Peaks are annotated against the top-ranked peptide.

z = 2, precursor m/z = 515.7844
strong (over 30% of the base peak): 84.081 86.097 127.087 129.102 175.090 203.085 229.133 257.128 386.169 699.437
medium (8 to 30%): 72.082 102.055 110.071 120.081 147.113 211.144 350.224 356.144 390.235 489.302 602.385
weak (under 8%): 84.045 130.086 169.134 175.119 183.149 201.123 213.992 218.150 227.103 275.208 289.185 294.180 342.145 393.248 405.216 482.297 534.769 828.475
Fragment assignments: imm V = 72.08, imm E-18 = 84.05, imm K-17 = 84.08, imm L/I = 86.10, imm E = 102.06, y1-18 = 129.10, y1-17 = 130.09, y1 = 147.11, a2 = 175.09, internal-PI-28 = 183.15, y2-17 = 201.12, b2 = 203.09, internal-PI = 211.14, y2 = 218.15, internal-EP = 227.10, y3 = 289.19, y7^2 = 350.22, y4 = 390.24, internal-PIVTA = 482.30, y5 = 489.30, y6 = 602.39, y7 = 699.44, y8 = 828.48
Possible peptides:
* AMEPIVTAAK, almost certain, 99%
Mods: none
Elemental formula: C45H79N11O14S
Calculated mass: 1029.5529 Da
Mass error: +1.3 ppm
Share of listed intensity explained: 61%
Backbone bonds with an ion: 8 of 9
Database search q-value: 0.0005
Neutral mass: 1029.554 Da
Order not fixed by the main ion series: A1-M2

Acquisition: The sample was prepared from Xenopus laevis. Proteolysis: trypsin. Note that the instrument was Q Exactive Plus.